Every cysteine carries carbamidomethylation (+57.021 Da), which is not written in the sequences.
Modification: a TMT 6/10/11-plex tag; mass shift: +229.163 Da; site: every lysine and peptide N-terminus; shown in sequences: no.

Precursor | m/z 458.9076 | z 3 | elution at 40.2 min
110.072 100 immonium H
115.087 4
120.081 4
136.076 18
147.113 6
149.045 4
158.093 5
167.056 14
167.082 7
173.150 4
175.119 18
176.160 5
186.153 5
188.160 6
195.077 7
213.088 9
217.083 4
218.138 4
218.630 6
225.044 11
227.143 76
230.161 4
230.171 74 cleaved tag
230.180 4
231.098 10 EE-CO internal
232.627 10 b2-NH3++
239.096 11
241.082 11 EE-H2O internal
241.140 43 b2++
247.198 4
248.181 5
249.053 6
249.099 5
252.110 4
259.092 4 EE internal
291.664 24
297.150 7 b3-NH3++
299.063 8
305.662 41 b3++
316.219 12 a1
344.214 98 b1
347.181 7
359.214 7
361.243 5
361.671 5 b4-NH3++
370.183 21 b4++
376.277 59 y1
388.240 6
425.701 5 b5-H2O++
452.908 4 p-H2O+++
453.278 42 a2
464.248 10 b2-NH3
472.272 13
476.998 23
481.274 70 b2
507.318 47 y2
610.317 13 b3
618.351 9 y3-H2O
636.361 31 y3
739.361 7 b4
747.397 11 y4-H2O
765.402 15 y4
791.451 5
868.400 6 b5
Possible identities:
#1 NHEEEMK, secure, 99%
Modified residues: only the fixed ones | Chemical formula: C52[13C]8H97N13[15N]2O19S | Protein match: Keratin, type I cytoskeletal 10 (KRT10, P13645) | Residues: 286-292 | Organism: Homo sapiens | Neutral mass: 1373.701 Da

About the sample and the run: The specimen is from Drosophila melanogaster. The proteins underwent trypsin digestion. Ion dissociation was performed by HCD.